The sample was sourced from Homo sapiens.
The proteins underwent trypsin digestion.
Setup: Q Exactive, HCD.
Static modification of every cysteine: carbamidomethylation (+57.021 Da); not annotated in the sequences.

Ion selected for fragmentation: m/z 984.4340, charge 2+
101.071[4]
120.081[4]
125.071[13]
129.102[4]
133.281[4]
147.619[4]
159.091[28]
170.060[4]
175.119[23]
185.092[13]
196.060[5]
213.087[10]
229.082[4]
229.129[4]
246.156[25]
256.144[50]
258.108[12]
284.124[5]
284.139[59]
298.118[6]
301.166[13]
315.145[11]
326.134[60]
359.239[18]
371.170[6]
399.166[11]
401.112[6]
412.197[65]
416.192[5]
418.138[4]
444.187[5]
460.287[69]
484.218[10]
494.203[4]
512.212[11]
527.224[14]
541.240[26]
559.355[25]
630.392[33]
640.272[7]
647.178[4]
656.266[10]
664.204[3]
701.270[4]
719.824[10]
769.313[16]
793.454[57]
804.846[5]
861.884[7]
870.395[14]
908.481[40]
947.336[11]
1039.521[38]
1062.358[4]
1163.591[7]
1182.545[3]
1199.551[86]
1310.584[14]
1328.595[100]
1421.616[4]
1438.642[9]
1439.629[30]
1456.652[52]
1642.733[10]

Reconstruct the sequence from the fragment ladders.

The precursor at m/z 984.4340 with charge 2+ has a neutral mass of 1966.853 Da.

y fragments, read from the C-terminus, starting with one water and one proton (19.018):
y1 175.119: +156.101 = R
y2 246.156: +71.037 = A
y3 359.239: +113.083 = L/I
y4 460.287: +101.048 = T
y5 559.355: +99.068 = V
y6 630.392: +71.037 = A
y7 793.454: +163.062 = Y
y8 908.481: +115.027 = D
y9 1039.521: +131.040 = M
y10 1199.551: +160.030 = C(+57.02)
y11 1328.595: +129.044 = E
y12 1456.652: +128.057 = Q
y13 1642.733: +186.081 = W
From the final y ion to the full peptide (MH+): 325.13 = a gap, left open

For the b series, read from the N-terminus and start from a proton (1.007):
b2 229.082: +228.075 = a gap that may be M + P, or N + N (this step gives no order)
b3 326.134: +97.052 = P
b4 512.212: +186.078 = W
b5 640.272: +128.060 = Q
b6 769.313: +129.041 = E

Combined: (228.075 Da)PWQECMDYAVTLAR. These steps give only the mass of each gap. Leu and Ile weigh the same, so both are written L.

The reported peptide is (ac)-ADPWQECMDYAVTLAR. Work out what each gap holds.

The gap of 228.075 is (ac)-AD, calculated 228.075.
Total: 1966.855 Da calculated, 1966.853 Da from the precursor.

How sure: very high, 99%
What each peak is: imm Q = 101.07, imm W = 159.09, y1 = 175.12, DP-CO internal = 185.09, DP internal = 213.09, b2 = 229.08, y2-NH3 = 229.13, y2 = 246.16, PW-CO internal = 256.14, QE internal = 258.11, PW internal = 284.14, WQ internal = 315.15, b3 = 326.13, y3 = 359.24, DPW internal = 399.17, PWQ internal = 412.20, QEC internal = 418.14, WQE internal = 444.19, y4 = 460.29, a4 = 484.22, b4-H2O = 494.20, b4 = 512.21, DPWQ internal = 527.22, PWQE internal = 541.24, y5 = 559.36, y6 = 630.39, b5 = 640.27, PWQEC internal = 701.27, y12-H2O 2+ = 719.82, b6 = 769.31, y7 = 793.45, y14-NH3 2+ = 861.88, y14 2+ = 870.40, y8 = 908.48, y9 = 1039.52, y10 = 1199.55, y11-H2O = 1310.58, y11 = 1328.60, y12-H2O = 1438.64, y12-NH3 = 1439.63, y12 = 1456.65, y13 = 1642.73